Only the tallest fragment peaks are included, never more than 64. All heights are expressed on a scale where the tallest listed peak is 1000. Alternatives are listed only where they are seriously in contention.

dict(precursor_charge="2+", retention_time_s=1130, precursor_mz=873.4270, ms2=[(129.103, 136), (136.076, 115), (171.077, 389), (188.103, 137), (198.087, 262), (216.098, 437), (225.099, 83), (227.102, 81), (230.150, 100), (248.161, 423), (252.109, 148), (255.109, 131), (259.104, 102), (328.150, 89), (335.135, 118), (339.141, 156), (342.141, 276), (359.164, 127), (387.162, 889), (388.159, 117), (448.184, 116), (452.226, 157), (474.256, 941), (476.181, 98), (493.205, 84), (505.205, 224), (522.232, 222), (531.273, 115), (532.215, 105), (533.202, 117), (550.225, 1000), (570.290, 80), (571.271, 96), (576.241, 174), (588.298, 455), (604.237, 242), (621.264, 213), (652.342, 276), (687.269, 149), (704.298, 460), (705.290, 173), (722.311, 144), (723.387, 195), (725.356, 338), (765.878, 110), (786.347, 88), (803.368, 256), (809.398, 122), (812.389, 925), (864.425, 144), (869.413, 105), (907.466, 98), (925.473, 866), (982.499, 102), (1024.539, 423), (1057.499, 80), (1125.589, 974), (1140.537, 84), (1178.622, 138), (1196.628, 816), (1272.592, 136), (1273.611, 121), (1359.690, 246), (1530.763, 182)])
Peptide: (cam)-ASGNYATVISHNPETK
Est. probability: 0.80
Other contenders: anything else (prob. 0.20)
Fragment ions: [(248.16, "y2"), (474.26, "y4"), (588.30, "y5"), (725.36, "y6"), (812.39, "y7"), (925.47, "y8"), (1024.54, "y9"), (1125.59, "y10"), (1196.63, "y11"), (1359.69, "y12"), (1530.76, "y14"), (765.88, "y14^2"), (809.40, "y15^2"), (216.10, "b2"), (387.16, "b4"), (550.23, "b5"), (621.26, "b6"), (722.31, "b7"), (1272.59, "b12"), (129.10, "y1-18"), (230.15, "y2-18"), (570.29, "y5-18"), (571.27, "y5-17"), (907.47, "y8-18"), (1178.62, "y11-18"), (198.09, "b2-18"), (255.11, "b3-18"), (532.22, "b5-18"), (533.20, "b5-17"), (604.24, "b6-17"), (704.30, "b7-18"), (705.29, "b7-17"), (803.37, "b8-18"), (1140.54, "b11-18"), (188.10, "a2"), (522.23, "a5"), (864.43, "parent-18^2"), (225.10, "internal SH"), (227.10, "internal PE"), (252.11, "internal HN"), (259.10, "internal SGN"), (328.15, "internal PET"), (335.14, "internal GNY"), (339.14, "internal SHN"), (452.23, "internal ISHN"), (136.08, "imm. Y")]

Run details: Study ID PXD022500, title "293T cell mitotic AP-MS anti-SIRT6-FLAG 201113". Source species: Homo sapiens. The study asks how SIRT6 and the anaphase-promoting complex (APC/C) regulate each other during mitosis. HEK293T cells stably expressing FLAG-tagged SIRT6 or an empty vector were arrested in mitosis with paclitaxel, and anti-FLAG immunoprecipitates were analysed by affinity purification mass spectrometry to find SIRT6 interaction partners. The protease here was trypsin. Instrument and fragmentation method: Q Exactive HF, HCD.